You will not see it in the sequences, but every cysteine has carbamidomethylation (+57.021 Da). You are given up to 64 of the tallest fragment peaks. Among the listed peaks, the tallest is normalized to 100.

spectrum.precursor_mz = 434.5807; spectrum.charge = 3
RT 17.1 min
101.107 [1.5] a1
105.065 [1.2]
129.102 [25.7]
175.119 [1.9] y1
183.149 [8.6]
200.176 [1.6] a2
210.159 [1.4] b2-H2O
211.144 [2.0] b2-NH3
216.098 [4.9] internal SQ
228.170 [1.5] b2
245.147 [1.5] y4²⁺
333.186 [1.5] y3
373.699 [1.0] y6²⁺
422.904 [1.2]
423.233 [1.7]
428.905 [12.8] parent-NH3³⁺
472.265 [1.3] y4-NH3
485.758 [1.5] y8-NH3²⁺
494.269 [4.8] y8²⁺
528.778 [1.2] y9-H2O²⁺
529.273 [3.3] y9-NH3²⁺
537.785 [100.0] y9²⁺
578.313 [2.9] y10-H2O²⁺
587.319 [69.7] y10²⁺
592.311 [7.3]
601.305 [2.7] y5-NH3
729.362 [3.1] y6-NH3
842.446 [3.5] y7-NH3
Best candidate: KVSQLQERTGR
Estimated confidence: 99%
Not ruled out: -
PTMs: none; Chemical formula: C53H96N20O18; Protein match: Phosphoglucomutase-1 (PGM1, P36871); Position in protein: 545-555; Neutral mass: 1300.720 Da

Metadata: Sample source (organism): Homo sapiens. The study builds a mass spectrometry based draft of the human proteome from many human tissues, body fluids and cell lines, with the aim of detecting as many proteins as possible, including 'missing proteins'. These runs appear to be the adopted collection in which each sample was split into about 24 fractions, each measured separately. Which fragmentation method? HCD.